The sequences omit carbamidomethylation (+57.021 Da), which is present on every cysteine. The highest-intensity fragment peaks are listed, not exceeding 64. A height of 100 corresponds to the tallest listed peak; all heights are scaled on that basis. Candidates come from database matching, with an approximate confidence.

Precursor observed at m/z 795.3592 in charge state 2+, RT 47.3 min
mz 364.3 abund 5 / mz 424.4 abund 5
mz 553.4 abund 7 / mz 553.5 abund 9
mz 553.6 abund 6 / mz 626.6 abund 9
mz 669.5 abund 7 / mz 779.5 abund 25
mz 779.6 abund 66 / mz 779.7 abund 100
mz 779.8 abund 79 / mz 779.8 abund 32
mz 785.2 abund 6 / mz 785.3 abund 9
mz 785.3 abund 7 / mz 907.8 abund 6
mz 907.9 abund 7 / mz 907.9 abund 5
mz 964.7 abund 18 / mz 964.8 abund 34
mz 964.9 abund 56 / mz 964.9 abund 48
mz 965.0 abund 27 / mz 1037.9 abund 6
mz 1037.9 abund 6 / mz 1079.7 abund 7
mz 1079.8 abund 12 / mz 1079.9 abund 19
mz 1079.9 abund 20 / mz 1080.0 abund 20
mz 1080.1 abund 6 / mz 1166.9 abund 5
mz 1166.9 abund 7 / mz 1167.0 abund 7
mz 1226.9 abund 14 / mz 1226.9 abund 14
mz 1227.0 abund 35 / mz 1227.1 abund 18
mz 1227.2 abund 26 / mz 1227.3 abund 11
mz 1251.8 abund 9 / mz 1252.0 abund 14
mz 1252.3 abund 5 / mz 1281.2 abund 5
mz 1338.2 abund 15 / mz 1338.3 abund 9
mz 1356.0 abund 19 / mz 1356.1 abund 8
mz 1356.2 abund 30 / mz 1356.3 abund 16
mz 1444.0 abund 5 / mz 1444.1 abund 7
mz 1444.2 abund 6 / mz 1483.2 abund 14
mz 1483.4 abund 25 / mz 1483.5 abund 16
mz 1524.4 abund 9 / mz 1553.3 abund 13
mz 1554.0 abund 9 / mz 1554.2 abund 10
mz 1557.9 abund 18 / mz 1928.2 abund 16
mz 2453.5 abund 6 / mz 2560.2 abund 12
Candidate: AYEFDGKPEENYK
Conf.: 0.90
Alternatives: none
Bond coverage: 9 of 12 | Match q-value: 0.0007 | Neutral mass: 1588.704 Da
Interpreted peaks:
* 364.3 = b_3
* 424.4 = y_3
* 553.5 = y_4
* 626.6 = b_5
* 669.5 = y_11-18^2
* 779.7 = y_6
* 907.9 = y_7
* 964.9 = y_8
* 1037.9 = b_9
* 1079.9 = y_9
* 1166.9 = b_10
* 1227.0 = y_10
* 1356.0 = y_11
* 1444.0 = b_12

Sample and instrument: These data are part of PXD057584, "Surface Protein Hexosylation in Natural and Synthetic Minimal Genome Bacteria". Species listed for the study: Mycoplasmoides genitalium G37 and Mycoplasma mycoides subsp. capri str. GM12. Stationary-phase cells grown in SP4 with maltose, PBS-washed, osmotically lysed, membranes pelleted at 36,000 x g; Rapigest, reduction/alkylation, trypsin/Lys-C digest, C18 cleanup; nanoLC C18 on Orbitrap Velos Pro, top-18 CID DDA. The sample: strain: JCVI-Syn3A; material: membrane-enriched cell fraction; genotype: synthetic minimal genome; medium: SP4 medium with 3 mg/mL maltose; time: stationary phase; extract: trypsin/Lys-C digest, C18 cleanup. Digested with trypsin. Measured on LTQ Orbitrap Velos Pro. Expect fragment mass errors of up to 0.5 m/z.